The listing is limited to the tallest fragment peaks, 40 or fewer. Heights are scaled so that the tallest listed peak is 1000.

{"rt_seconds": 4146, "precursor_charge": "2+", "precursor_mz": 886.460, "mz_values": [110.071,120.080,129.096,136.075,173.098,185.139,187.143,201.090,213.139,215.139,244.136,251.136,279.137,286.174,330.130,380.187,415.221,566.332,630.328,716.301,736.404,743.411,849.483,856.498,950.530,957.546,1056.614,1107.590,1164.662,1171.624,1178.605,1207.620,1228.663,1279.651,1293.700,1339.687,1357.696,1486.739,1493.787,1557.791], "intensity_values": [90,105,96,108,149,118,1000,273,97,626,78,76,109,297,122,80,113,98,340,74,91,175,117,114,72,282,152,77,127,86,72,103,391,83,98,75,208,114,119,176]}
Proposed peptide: TLAEEGDVTLLHLTM(+15.99)L (confidence 99%)
Elemental formula: C77H130N18O27S | Matched intensity: 75% | Cleavages seen: 12 of 15 | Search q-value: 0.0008 | Measured neutral mass: 1770.905 Da | Specificity: one end was not made by the enzyme
Fragment matches: 187.143 [a2], 215.139 [b2], 1228.663 [y11], 630.328 [y5], 286.174 [b3], 957.546 [y8], 1357.696 [y12], 1557.791 [y14], 743.411 [y6], 1056.614 [y9], 1164.662 [y11-CH4SO], 330.130 [internal AEE], 1493.787 [b14], 856.498 [y7], 1486.739 [y13], 415.221 [b4], 279.137 [y2], 566.332 [y5-CH4SO], 1293.700 [y12-CH4SO], 110.071 [Imm-H], 1279.651 [b12], 380.187 [y3], 1339.687 [y12-H2O], 716.301 [b7]

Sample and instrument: Enzyme: trypsin.